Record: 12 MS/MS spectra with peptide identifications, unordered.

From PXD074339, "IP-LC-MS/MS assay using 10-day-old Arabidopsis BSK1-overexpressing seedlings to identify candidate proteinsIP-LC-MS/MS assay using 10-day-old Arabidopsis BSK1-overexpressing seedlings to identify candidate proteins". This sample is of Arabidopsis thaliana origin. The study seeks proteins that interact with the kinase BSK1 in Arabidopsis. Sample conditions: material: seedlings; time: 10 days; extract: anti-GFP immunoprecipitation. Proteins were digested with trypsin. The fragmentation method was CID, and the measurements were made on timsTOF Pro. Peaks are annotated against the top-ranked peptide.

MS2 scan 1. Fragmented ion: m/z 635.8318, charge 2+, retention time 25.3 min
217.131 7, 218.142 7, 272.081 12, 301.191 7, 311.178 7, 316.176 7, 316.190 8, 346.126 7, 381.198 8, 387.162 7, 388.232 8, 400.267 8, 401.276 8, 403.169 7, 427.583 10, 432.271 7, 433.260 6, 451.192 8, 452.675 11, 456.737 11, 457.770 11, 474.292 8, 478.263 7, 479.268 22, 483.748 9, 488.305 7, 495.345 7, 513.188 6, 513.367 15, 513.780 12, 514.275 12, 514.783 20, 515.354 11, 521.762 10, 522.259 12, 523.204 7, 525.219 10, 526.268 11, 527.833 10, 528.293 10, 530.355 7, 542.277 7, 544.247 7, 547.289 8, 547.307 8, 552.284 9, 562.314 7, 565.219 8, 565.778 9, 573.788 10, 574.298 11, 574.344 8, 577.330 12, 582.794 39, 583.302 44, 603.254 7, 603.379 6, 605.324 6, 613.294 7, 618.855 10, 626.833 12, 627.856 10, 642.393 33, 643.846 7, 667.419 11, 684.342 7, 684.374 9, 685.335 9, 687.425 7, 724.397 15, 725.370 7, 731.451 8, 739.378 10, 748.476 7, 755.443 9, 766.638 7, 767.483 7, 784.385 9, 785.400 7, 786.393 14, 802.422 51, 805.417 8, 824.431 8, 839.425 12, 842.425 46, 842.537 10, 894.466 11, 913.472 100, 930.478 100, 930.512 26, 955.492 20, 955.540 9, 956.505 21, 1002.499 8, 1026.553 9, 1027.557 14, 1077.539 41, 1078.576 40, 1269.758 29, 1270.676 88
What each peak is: 547.29 y_5+, 684.34 y_6+ +H, 785.40 y_7+ +T, 842.43 y_8+ +G, 955.49 y_9+ +L, 478.26 y_9++, 1026.55 y_10+ +A, 513.78 y_10++, 316.18 b_3+ +MIA, 724.40 b_7+, 839.43 b_8+ +D, 626.83 prec-H2O++, 1270.68 prec+
Shortlist: {"MIALGTHDGTVR": "high, 90%"}
Formula: C53H91N17O17S

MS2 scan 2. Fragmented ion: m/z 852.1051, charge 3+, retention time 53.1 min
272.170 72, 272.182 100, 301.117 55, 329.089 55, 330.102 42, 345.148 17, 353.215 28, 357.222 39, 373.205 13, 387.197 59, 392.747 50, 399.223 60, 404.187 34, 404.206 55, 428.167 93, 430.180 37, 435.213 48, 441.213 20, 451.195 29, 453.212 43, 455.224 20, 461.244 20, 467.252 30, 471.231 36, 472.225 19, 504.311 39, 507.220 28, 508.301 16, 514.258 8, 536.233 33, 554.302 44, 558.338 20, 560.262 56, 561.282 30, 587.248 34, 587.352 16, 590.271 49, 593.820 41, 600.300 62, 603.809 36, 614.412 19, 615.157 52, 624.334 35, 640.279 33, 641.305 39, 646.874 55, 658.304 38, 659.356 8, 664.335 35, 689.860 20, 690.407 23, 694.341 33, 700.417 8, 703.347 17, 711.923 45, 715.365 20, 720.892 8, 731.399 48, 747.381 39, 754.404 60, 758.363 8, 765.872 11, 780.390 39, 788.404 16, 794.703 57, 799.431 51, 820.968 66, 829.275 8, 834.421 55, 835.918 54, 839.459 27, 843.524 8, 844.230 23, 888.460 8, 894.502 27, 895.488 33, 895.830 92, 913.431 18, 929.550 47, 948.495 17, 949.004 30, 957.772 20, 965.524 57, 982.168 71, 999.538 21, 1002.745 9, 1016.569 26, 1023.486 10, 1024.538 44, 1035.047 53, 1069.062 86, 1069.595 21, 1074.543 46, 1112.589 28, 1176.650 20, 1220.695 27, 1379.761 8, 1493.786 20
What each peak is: 272.17 y_2+ +PR, 387.20 y_3+ +D, 965.52 y_9+, 554.30 y_11++ +AA, 1220.70 y_12+ +I, 834.42 y_17++, 948.50 y_19++ +EV, 1069.06 y_22++ +AAV, 1112.59 y_23++ +S, 560.26 b_7+, 1024.54 y_21-H2O++, 949.00 y_19++ isotope
Shortlist: {"GVSSSAAVEVASMSAIAAAHGLSIDPR": "high, 90%"}
Formula: C107H180N32O38S

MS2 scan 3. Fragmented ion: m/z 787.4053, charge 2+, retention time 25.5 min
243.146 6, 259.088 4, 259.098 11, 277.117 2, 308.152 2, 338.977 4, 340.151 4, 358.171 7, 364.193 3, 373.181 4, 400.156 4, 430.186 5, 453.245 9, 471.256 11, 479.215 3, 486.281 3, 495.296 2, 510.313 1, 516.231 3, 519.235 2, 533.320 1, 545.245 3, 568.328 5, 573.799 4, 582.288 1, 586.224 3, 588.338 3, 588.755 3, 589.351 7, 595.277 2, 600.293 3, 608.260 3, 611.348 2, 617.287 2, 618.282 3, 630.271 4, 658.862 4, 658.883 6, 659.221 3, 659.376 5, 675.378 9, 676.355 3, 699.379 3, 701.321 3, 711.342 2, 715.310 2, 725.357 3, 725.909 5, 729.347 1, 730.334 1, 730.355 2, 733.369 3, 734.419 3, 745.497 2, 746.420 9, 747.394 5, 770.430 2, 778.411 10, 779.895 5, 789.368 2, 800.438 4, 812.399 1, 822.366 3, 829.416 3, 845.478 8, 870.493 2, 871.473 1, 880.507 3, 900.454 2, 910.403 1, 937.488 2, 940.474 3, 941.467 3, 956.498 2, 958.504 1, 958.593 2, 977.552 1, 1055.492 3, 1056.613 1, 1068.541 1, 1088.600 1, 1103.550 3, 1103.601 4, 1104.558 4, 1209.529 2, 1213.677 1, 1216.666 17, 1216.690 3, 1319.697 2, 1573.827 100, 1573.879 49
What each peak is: 588.34 y_5+, 675.38 y_6+ +S, 746.42 y_7+ +A, 845.48 y_8+ +V, 1103.55 y_10+ +EE, 1216.67 y_11+ +I, 259.09 b_2+ +EE, 471.26 b_4+ +VI, 600.29 b_5+ +E, 729.35 b_6+ +E, 956.50 y_9-H2O+, 340.15 b_3-H2O+, 453.25 b_4-H2O+, 582.29 b_5-H2O+, 778.41 prec-H2O++, 1104.56 y_10+ isotope
Shortlist: {"EEVIEEVASPKSEK": "high, 90%"}
Formula: C67H112N16O27

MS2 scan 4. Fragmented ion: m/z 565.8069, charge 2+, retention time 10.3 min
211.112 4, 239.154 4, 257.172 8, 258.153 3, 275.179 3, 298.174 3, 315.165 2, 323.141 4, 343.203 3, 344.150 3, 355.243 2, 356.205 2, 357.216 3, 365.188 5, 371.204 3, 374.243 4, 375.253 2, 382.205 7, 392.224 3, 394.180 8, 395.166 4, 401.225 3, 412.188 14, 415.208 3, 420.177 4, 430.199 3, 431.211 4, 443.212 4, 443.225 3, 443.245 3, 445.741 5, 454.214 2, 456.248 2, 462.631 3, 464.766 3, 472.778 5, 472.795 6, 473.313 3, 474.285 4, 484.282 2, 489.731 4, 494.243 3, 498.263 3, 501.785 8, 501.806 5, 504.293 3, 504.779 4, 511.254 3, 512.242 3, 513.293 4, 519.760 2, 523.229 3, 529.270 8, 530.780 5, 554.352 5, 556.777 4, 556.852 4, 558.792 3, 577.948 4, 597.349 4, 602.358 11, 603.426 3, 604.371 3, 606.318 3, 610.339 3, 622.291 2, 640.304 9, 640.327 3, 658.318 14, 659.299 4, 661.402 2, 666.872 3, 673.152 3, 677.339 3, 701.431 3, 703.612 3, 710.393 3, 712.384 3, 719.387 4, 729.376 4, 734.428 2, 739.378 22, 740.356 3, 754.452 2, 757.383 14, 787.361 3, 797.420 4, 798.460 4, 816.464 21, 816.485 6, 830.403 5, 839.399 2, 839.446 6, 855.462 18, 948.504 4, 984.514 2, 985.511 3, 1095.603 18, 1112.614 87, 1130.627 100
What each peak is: 275.18 y_2+ +QK, 374.24 y_3+ +V, 473.31 y_4+ +V, 602.36 y_5+ +E, 701.43 y_6+ +V, 816.46 y_7+ +D, 472.78 y_8++ +K, 315.17 b_3+ +EGK, 430.20 b_4+ +D, 529.27 b_5+ +V, 658.32 b_6+ +E, 757.38 b_7+ +V, 984.51 b_9+ +VQ, 258.15 y_2-NH3+, 357.22 y_3-NH3+, 412.19 b_4-H2O+, 511.25 b_5-H2O+, 512.24 b_5-NH3+, 640.30 b_6-H2O+, 739.38 b_7-H2O+, 740.36 b_7-NH3+, 1130.63 prec+
Shortlist: {"EGKDVEVVQK": "high, 90%"}
Formula: C48H83N13O18

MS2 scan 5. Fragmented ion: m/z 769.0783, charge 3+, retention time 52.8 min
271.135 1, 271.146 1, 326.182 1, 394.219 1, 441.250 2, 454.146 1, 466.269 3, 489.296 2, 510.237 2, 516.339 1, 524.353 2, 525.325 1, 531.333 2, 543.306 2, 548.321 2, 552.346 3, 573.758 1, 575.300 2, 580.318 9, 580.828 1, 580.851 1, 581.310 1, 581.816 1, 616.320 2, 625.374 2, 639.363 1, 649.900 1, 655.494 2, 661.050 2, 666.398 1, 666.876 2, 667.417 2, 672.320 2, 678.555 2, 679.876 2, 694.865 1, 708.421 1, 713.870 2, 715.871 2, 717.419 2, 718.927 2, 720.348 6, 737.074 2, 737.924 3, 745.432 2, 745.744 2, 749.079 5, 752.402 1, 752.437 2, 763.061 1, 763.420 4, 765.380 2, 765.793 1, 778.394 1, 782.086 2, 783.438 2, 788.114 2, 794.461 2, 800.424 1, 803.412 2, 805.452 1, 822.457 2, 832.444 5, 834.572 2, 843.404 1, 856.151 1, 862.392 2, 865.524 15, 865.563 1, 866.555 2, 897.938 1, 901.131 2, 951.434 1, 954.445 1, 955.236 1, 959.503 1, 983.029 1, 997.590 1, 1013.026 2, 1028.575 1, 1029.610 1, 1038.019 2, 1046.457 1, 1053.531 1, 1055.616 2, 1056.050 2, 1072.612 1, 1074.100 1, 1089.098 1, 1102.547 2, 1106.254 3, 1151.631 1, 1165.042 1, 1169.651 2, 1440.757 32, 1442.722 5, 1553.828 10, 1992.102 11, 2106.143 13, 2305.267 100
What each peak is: 489.30 y_3+ +WKR, 832.44 y_6+ +LDD, 580.32 y_9++ +PMV, 1440.76 y_12+ +PPS, 1553.83 y_13+ +L, 1992.10 y_17+, 2106.14 y_18+ +N, 639.36 b_6+, 752.44 b_7+ +L, 865.52 b_8+ +L, 394.22 b_4-NH3+, 763.42 prec-NH3+++, 2305.27 prec+, 552.35 PLDLL internal
Shortlist: {"AKNPLDLLPPSPMVLDDWKR": "high, 90%"}
Formula: C105H169N27O29S

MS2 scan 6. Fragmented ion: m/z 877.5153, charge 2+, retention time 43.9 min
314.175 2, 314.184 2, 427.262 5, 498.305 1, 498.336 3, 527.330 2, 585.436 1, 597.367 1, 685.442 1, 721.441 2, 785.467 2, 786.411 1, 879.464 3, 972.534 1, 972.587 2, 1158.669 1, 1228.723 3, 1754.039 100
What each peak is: 685.44 y_6+, 1228.72 y_12+, 785.47 y_15++ +ELV, 314.18 b_3+ +AIE, 427.26 b_4+ +L, 597.37 b_6+ +VA, 1754.04 prec+
Shortlist: {"AIELVAGKESAIAQVVR": "high, 90%"}
Formula: C77H136N22O24

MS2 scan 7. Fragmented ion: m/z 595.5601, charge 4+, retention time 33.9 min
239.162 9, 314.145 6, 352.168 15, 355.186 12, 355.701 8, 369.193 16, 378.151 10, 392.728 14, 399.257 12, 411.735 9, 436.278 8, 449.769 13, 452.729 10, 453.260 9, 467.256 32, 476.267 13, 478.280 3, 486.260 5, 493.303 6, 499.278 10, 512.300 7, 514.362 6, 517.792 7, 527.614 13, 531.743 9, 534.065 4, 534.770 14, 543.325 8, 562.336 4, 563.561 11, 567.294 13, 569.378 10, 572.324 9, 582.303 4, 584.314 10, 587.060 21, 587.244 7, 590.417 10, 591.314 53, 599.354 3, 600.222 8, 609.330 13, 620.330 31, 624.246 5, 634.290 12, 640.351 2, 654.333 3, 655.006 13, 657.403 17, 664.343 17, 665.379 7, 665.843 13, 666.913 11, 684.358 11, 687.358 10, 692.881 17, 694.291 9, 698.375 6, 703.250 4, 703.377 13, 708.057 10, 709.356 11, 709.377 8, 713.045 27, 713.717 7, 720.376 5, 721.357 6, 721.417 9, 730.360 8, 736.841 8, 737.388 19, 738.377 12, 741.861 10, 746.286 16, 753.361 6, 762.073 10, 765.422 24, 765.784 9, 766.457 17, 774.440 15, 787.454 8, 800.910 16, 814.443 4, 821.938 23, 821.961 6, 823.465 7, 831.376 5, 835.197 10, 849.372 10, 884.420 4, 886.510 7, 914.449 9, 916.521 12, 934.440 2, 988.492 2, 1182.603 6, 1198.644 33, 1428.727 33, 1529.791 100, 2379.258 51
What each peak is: 543.33 y_5+, 1198.64 y_10+, 664.34 y_11++ +E, 1428.73 y_12+ +T, 1529.79 y_13+ +T, 821.94 y_14++ +I, 713.05 y_18+++, 486.26 b_4+, 737.39 b_6+ +NH, 369.19 b_6++, 476.27 b_8++ +IT, 684.36 b_11++ +TEW, 741.86 b_12++ +D, 582.30 b_5-H2O+, 467.26 b_8-H2O++, 709.38 a_6+, 591.31 prec-NH3++++
Shortlist: {"EISRNHITTEWDTPRPSARL": "high, 90%"}
Formula: C102H163N33O33

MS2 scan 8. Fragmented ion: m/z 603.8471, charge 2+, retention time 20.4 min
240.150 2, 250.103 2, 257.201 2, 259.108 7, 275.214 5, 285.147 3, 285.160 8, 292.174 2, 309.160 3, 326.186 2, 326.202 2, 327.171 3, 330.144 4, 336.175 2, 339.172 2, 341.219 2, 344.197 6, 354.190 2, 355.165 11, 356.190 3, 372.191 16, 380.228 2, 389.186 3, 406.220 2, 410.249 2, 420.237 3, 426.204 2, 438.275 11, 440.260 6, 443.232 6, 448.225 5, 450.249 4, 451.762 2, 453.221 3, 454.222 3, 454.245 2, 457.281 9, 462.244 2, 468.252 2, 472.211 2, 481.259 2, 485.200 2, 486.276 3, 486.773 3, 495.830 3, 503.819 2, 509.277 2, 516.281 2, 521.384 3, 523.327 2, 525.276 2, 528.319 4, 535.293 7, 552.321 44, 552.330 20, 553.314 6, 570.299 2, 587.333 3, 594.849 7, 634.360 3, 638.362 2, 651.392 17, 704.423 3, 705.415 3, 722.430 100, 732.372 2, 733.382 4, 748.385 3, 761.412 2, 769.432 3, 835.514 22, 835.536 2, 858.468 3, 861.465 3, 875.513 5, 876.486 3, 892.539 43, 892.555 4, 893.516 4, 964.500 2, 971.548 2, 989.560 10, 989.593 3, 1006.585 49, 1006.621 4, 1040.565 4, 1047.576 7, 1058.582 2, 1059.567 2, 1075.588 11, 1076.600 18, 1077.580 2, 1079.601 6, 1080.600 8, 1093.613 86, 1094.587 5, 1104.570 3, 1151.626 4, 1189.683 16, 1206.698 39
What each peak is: 275.21 y_2+ +KK, 438.28 y_3+ +Y, 552.32 y_4+ +N, 651.39 y_5+ +V, 326.20 y_5++, 722.43 y_6+ +A, 835.51 y_7+ +I, 892.54 y_8+ +G, 1006.59 y_9+ +N, 1093.61 y_10+ +S, 372.19 b_4+, 769.43 b_8+, 257.20 y_2-H2O+, 535.29 y_4-NH3+, 634.36 y_5-NH3+, 875.51 y_8-NH3+, 989.56 y_9-NH3+, 355.17 b_4-NH3+, 468.25 b_5-NH3+, 638.36 b_7-NH3+, 344.20 a_4+, 594.85 prec-H2O++, 1206.70 prec+, 259.11 SNG internal, 285.16 NGI internal, 448.23 AVNY internal
Shortlist: {"LSNGIAVNYKK": "very high, 99%"}
Formula: C54H91N15O16

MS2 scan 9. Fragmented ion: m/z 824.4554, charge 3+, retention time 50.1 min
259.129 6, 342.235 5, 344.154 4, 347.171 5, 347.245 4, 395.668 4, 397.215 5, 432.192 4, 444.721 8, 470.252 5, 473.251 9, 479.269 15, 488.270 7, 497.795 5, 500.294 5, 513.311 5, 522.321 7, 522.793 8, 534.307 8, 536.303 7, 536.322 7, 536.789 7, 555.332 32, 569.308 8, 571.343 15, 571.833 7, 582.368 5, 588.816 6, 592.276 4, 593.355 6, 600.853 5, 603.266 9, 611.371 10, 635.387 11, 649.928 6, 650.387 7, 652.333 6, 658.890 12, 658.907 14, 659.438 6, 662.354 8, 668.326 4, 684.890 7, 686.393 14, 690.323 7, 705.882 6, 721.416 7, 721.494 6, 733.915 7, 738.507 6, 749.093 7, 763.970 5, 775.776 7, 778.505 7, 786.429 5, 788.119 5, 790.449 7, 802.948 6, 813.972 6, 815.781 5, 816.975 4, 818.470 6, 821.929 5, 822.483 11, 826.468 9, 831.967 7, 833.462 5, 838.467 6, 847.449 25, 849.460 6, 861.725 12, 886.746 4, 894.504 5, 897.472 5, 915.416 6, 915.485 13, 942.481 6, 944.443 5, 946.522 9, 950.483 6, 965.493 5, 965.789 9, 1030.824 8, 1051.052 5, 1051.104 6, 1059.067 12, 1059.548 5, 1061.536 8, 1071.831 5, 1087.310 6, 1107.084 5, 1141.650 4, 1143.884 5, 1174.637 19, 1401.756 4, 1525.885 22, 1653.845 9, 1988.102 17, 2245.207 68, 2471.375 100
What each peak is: 555.33 y_5+, 847.45 y_7+ +YE, 946.52 y_8+ +V, 1061.54 y_9+ +D, 1174.64 y_10+ +L, 1401.76 y_13+ +AGV, 1059.07 y_19++, 2245.21 y_20+ +K, 571.34 b_5+, 479.27 b_8++ +EEK, 1141.65 b_10+ +LA, 1525.89 b_14+, 894.50 b_16++ +VY, 1988.10 b_18+ +EA, 942.48 y_17-NH3++, 818.47 prec-H2O+++, 2471.38 prec+
Shortlist: {"LIKESEEKLAGVLDVYEAHLSK": "high, 90%"}
Formula: C111H183N27O36

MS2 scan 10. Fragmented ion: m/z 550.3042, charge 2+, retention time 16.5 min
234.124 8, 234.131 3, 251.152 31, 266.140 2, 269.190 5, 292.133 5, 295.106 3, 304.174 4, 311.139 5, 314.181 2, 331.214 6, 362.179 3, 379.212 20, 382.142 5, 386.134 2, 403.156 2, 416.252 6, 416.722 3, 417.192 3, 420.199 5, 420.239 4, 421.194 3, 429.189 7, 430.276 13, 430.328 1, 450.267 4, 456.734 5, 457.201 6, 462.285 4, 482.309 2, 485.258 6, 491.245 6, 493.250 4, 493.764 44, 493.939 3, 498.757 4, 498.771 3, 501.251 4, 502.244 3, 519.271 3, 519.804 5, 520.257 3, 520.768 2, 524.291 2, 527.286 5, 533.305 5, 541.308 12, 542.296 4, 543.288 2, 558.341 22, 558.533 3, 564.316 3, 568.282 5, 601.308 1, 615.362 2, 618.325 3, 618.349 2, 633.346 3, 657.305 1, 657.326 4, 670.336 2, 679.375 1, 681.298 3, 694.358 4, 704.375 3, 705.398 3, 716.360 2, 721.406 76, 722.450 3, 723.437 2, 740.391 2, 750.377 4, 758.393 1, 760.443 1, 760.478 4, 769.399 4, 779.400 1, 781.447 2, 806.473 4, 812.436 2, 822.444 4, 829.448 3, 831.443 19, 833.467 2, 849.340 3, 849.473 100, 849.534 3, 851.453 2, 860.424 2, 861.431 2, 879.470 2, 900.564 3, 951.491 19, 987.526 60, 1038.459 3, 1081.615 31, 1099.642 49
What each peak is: 331.21 y_3+ +VGR, 430.28 y_4+ +V, 558.34 y_5+ +Q, 721.41 y_6+ +Y, 849.47 y_7+ +Q, 493.76 y_8++ +H, 251.15 b_2+ +LH, 379.21 b_3+ +Q, 670.34 b_5+ +YQ, 769.40 b_6+ +V, 314.18 y_3-NH3+, 704.38 y_6-NH3+, 416.72 y_7-NH3++, 485.26 y_8-NH3++, 362.18 b_3-NH3+, 851.45 b_7-NH3+, 541.31 prec-H2O++, 292.13 QY internal, 429.19 HQY internal
Shortlist: {"LHQYQVVGR": "very high, 99%"}
Formula: C49H78N16O13

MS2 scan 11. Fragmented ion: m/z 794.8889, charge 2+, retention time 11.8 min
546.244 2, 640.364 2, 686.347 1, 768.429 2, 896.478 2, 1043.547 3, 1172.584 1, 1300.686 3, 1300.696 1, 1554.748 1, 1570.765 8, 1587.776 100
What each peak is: 640.36 y_5+, 768.43 y_6+ +Q, 896.48 y_7+ +Q, 1043.55 y_8+ +F, 1172.58 y_9+ +E, 1300.69 y_10+ +K, 546.24 b_4+
Shortlist: {"C(cam)QKEFQQSQHLR": "high, 90%"}
Formula: C66H105N23O21S

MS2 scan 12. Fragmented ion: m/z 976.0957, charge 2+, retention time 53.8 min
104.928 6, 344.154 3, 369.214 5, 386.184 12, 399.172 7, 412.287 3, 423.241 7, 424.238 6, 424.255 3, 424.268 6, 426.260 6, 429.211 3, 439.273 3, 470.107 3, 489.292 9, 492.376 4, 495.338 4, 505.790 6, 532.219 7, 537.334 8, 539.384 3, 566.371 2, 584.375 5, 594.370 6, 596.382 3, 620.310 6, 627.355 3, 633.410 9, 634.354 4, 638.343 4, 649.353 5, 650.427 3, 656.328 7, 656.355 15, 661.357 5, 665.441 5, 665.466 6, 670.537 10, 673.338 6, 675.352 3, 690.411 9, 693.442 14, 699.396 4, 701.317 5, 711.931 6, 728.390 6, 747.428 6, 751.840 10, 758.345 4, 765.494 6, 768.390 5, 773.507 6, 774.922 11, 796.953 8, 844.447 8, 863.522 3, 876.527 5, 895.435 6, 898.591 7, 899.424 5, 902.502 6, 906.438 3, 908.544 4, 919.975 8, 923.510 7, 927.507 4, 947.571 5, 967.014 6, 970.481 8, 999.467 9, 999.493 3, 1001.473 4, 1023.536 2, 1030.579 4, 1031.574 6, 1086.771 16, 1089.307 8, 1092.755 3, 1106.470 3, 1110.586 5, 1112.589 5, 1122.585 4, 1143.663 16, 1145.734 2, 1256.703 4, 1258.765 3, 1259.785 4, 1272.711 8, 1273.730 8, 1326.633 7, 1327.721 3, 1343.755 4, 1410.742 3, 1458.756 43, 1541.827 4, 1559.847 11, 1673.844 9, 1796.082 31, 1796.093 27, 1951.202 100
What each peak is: 1258.77 y_11+, 947.57 y_18++, 424.26 b_5+, 537.33 b_6+ +I, 594.37 b_7+ +G, 693.44 b_8+ +V, 863.52 b_10+ +LG
Shortlist: {"GVPAVIGVLGTIKLPYPTR": "high, 90%"}
Formula: C92H155N23O23